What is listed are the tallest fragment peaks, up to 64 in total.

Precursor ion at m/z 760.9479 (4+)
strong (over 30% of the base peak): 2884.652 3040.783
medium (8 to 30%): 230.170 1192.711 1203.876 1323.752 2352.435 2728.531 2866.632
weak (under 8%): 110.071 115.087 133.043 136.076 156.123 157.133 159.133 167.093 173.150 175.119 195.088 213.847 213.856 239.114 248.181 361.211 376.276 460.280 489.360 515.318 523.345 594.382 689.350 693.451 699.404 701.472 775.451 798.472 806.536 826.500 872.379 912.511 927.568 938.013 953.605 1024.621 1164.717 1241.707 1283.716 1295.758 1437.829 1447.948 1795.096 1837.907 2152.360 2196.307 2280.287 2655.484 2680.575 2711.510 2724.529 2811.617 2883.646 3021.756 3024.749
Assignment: (tmt)-MVNDAEK(tmt)FAEEDK(tmt)K(tmt)LK(tmt) (confidence 90%)
Formula: C122[13C]20H235N26[15N]5O38S; Calculated monoisotopic mass: 3039.7653 Da; Error: -0.9 ppm; Share of listed intensity explained: 46%; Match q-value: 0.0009; Source protein: Endoplasmic reticulum chaperone BiP (HSPA5, P11021); Position in protein: 541-556; Stretches of unproven order: N3-D4, A5-E6, F8-E10, E11-D12
Fragment ions: 376.28 (y1+ +K(tmt)) | 489.36 (y2+ +L) | 1203.88 (y4+ +K(tmt)K(tmt)) | 1447.95 (y6+ +ED) | 1795.10 (y9+ +FAE) | 2152.36 (y10+ +K(tmt)) | 2352.44 (y12+ +AE) | 2680.58 (y15+ +VND) | 361.21 (b1+ +(tmt)-M) | 460.28 (b2+ +V) | 689.35 (b4+ +ND) | 1837.91 (b12+) | 3040.78 (precursor+) | 230.17 (whole tag)

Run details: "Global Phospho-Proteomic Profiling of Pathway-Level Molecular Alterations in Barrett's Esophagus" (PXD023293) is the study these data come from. The sample comes from Homo sapiens. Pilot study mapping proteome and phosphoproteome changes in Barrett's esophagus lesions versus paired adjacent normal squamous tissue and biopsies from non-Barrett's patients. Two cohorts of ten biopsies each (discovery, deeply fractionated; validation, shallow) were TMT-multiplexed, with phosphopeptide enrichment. Sample conditions: material: esophageal biopsy; multiplexed: Barrett's esophagus, paired adjacent normal and non-Barrett's control biopsies. The digesting enzyme was trypsin. The spectra were recorded on Q Exactive HF-X. The software merged each recognised isotope cluster into one peak at charge 1.